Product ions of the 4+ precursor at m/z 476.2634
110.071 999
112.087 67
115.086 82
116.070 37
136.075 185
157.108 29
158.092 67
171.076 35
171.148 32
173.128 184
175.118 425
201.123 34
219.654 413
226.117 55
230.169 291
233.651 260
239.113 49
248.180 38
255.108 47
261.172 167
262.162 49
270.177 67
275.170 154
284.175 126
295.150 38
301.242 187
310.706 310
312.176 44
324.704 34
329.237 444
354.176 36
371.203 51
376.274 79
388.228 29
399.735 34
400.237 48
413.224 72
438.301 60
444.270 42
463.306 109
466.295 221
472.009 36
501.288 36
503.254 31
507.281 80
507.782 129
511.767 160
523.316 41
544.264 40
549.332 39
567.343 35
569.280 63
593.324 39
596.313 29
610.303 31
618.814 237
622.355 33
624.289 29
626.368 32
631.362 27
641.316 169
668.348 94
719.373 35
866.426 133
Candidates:
1) (+229.16)-VHTVVDRPQPMTHR	0.99
Mods: a TMT 6/10/11-plex tag on the N-terminus
Calculated mass: 1901.0257 Da
Precursor error: -0.6 ppm
Backbone bonds with an ion: 12 of 13
Protein: BAG family molecular chaperone regulator 3 (Bag3, Q9JLV1)
Taxon: Mus musculus
Explained peaks:
175.118  y1 +R
312.176  y2 +H
413.224  y3 +T
544.264  y4 +M
641.316  y5 +P
866.426  y7 +PQ
511.767  y8 2+ +R
569.280  y9 2+ +D
618.814  y10 2+ +V
668.348  y11 2+ +V
329.237  b1 +(+229.16)-V
466.295  b2 +H
233.651  b2 2+
567.343  b3 +T
284.175  b3 2+
631.362  b9 2+
157.108  y1-H2O
158.092  y1-NH3
295.150  y2-NH3
624.289  y5-NH3
503.254  y8-NH3 2+
610.303  y10-NH3 2+
549.332  b3-H2O
275.170  b3-H2O 2+
324.704  b4-H2O 2+
622.355  b9-H2O 2+
301.242  a1
438.301  a2
472.009  parent-NH3 4+
173.128  int. TV-CO
201.123  int. TV
226.117  int. PQ
239.113  int. HT
371.203  int. VDR
110.071  immonium H
112.087  immonium R-NH3
230.169  tag ion

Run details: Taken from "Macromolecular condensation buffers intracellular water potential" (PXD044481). Sample from Mus musculus. Lysis in urea, Lys-C/trypsin digestion, TMT10plex labelling, pooled, basic pH reverse-phase fractionation into 18 fractions, nanoLC-MS/MS on Q Exactive Plus, data-dependent acquisition. Conditions of this sample: material: primary lung fibroblasts; tmt channels: control, hypoosmotic, hyperosmotic, low temperature, high temperature (duplicates) mixed in one run. enzyme=trypsin. For these spectra the fragmentation method was HCD.